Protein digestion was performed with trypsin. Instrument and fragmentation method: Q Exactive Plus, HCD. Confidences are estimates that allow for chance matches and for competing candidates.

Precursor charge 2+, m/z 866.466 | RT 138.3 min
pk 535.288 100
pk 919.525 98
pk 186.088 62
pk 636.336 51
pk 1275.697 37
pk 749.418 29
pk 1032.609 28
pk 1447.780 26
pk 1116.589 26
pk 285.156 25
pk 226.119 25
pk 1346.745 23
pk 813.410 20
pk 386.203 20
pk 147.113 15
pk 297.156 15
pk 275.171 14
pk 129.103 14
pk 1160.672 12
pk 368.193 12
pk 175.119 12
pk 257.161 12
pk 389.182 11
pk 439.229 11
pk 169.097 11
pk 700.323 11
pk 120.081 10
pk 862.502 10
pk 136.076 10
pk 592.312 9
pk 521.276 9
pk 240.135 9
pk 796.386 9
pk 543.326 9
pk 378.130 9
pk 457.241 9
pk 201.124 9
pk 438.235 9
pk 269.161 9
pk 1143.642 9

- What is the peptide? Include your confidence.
  * ANVTADQIGIITPYQK [confident, 99%]

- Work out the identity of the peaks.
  {"y1-H2O": 129.103, "immonium Y": 136.076, "y1": 147.113, "b2": 186.088, "internal VT": 201.124, "a3": 257.161, "y2": 275.171, "b3": 285.156, "b4-H2O": 368.193, "b4": 386.203, "internal PYQ": 389.182, "y3": 438.235, "b5-H2O": 439.229, "b5": 457.241, "y4": 535.288, "y5": 636.336, "b7": 700.323, "y6": 749.418, "b8-NH3": 796.386, "b8": 813.410, "y7": 862.502, "y8": 919.525, "y9": 1032.609, "y10-NH3": 1143.642, "y10": 1160.672, "y11": 1275.697, "y13": 1447.780}